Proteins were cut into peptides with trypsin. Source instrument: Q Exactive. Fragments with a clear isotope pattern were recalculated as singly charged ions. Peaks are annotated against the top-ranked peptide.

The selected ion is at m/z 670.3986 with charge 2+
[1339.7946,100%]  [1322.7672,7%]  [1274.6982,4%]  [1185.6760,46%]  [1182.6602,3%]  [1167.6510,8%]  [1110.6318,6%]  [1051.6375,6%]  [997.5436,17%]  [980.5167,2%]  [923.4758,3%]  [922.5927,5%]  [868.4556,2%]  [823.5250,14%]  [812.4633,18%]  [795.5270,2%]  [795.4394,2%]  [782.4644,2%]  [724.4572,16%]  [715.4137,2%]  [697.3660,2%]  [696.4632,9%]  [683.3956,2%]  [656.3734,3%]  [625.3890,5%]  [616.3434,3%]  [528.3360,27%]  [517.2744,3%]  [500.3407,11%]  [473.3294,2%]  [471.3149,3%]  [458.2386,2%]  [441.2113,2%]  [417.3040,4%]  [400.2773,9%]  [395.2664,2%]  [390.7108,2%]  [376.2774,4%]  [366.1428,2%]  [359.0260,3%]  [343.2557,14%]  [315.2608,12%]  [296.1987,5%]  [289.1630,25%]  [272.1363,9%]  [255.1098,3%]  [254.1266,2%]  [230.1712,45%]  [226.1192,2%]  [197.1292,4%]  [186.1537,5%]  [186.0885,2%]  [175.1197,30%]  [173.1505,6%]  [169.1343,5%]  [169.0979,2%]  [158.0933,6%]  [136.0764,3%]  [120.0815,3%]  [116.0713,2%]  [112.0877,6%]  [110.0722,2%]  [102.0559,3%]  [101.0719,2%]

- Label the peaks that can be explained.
  175.1197: y1 +R, 289.1630: y2 +N, 517.2744: y4 +VE, 616.3434: y5 +V, 715.4137: y6 +V, 812.4633: y7 +P, 997.5436: y9 +GQ, 343.2557: b1 +(tmt)-L, 400.2773: b2 +G, 528.3360: b3 +Q, 625.3890: b4 +P, 724.4572: b5 +V, 823.5250: b6 +V, 922.5927: b7 +V, 1051.6375: b8 +E, 158.0933: y1-NH3, 272.1363: y2-NH3, 795.4394: y7-NH3, 980.5167: y9-NH3, 315.2608: a1, 500.3407: a3, 696.4632: a5, 795.5270: a6, 1339.7946: parent, 169.1343: internal PV-CO, 186.0885: internal GQ, 197.1292: internal PV, 226.1192: internal QP, 296.1987: internal PVV, 395.2664: internal PVVV, 101.0719: immonium Q, 102.0559: immonium E, 112.0877: immonium R-NH3, 230.1712: whole tag

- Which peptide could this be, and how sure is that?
  1. (tmt)-LGQPVVVENR [95%]

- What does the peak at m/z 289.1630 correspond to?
  The m/z 289.1630 peak is y2, meaning the last 2 residues (NR), charge 1+.

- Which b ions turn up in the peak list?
  b1, b2, b3, b4, b5, b6, b7 and b8.